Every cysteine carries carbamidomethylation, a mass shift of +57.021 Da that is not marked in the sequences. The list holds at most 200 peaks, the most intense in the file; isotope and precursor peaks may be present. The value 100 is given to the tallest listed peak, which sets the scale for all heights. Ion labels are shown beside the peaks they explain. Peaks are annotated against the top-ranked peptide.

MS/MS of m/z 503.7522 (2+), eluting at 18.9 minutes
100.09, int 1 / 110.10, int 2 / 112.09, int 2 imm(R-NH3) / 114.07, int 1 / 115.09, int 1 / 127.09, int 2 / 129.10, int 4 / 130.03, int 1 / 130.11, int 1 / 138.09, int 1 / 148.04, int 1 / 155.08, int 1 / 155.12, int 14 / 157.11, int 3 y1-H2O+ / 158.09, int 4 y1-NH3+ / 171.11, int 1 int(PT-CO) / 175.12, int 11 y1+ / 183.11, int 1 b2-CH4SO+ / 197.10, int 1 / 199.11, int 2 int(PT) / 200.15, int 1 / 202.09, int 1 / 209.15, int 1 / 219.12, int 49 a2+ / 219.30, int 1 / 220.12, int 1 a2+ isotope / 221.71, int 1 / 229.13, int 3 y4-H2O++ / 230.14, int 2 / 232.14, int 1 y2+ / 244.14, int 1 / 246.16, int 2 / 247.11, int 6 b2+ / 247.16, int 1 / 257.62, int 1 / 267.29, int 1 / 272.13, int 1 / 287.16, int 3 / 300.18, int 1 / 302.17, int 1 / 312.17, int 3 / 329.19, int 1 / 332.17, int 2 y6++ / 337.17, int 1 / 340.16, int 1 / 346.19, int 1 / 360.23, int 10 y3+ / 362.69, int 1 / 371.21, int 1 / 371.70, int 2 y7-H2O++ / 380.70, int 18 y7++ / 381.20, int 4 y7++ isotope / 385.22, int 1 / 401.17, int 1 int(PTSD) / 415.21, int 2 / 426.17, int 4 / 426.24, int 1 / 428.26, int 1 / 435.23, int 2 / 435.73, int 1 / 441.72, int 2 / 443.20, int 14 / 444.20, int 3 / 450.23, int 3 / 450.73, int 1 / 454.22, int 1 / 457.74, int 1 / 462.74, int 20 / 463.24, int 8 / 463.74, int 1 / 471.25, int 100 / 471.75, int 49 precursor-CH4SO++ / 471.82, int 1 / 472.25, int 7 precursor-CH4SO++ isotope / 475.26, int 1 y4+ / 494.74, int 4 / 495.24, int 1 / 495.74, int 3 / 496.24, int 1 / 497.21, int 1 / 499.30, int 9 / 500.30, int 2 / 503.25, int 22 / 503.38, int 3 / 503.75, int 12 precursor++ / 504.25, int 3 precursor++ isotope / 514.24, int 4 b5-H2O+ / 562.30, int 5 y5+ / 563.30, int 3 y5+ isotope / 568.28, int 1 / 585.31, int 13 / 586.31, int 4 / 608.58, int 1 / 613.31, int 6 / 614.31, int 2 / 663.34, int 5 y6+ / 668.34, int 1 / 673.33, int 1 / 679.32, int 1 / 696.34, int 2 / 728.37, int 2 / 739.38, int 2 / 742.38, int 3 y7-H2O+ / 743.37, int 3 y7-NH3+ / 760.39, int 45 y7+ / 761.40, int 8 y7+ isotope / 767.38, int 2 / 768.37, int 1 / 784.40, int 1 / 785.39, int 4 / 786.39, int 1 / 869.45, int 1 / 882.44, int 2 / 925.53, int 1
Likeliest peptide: M[Oxidation]VPTSDKGR
Estimated confidence: secure
Modifications: oxidation on M1
Precursor error: -1.5 ppm
Bonds covered: 7 of 8
Protein: Elongation factor 2 (EEF2, P13639)
Location: 401-409
Order not fixed by the main ion series: M1-V2

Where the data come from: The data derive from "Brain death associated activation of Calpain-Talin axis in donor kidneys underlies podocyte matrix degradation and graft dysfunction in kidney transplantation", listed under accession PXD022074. Species sampled: Homo sapiens. The proteins underwent trypsin digestion. Mass spectrometer used: Q Exactive HF.